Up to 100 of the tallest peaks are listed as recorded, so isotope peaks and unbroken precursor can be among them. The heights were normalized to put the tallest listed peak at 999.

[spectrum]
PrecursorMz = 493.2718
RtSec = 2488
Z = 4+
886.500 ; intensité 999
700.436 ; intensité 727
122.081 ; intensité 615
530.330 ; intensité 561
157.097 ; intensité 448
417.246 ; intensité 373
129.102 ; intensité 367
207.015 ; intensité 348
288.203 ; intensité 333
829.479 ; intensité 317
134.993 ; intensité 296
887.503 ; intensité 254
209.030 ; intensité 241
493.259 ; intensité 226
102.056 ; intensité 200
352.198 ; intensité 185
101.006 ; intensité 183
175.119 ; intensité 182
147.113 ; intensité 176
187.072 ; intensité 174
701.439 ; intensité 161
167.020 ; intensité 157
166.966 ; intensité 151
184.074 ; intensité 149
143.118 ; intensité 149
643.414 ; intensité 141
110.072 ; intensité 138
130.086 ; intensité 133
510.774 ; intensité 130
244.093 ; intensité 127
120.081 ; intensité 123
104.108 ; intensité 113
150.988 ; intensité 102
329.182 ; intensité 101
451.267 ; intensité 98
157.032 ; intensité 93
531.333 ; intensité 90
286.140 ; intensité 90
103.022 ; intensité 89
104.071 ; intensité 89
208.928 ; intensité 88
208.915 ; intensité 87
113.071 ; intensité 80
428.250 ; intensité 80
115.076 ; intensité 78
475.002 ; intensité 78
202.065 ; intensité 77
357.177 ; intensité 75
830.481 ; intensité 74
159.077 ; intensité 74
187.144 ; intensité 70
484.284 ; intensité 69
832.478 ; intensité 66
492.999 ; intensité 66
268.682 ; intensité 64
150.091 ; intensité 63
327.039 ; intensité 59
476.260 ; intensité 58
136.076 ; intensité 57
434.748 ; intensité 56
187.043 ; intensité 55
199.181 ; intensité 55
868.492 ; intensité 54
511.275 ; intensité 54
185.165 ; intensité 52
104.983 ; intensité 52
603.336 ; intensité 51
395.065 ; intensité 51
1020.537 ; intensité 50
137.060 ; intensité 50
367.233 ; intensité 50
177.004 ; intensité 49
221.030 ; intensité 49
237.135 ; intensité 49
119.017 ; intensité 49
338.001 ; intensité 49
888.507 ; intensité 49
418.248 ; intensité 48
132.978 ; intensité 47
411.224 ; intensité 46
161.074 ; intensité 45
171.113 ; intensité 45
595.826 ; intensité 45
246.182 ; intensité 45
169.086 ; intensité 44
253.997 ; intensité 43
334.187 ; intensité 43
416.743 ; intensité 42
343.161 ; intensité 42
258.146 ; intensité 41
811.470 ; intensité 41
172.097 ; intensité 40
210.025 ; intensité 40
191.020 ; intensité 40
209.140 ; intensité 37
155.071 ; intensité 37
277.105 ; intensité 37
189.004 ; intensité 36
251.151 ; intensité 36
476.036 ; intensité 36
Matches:
  TLHVIDTGIGMTKEDLVK - very likely
Modifications: none
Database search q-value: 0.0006
Neutral mass: 1969.058 Da
Fragment annotation: 102.056 imm. E | 110.072 imm. H | 129.102 y1-18 | 130.086 y1-17 | 147.113 y1 | 187.144 a2 | 246.182 y2 | 334.187 b3-18 | 352.198 b3 | 416.743 y7^2 | 451.267 b4 | 510.774 y9^2 | 511.275 y9^2 iso1 | 595.826 y11^2 | 603.336 y5 | 832.478 y7 | 1020.537 y9
Looks chimeric with: VGEGLIELR (2+), giving 157.097 b2 | 175.119 y1 | 286.140 b3 | 288.203 y2 | 343.161 b4 | 417.246 y3 | 530.330 y4 | 643.414 y5 | 700.436 y6 | 829.479 y7 | 886.500 y8

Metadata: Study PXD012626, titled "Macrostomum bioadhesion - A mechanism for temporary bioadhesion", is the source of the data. Sampled organism(s): Macrostomum lignano. The sample: strain: DV1. Proteolysis: trypsin. Instrument used: Q Exactive. Fragmentation used: HCD.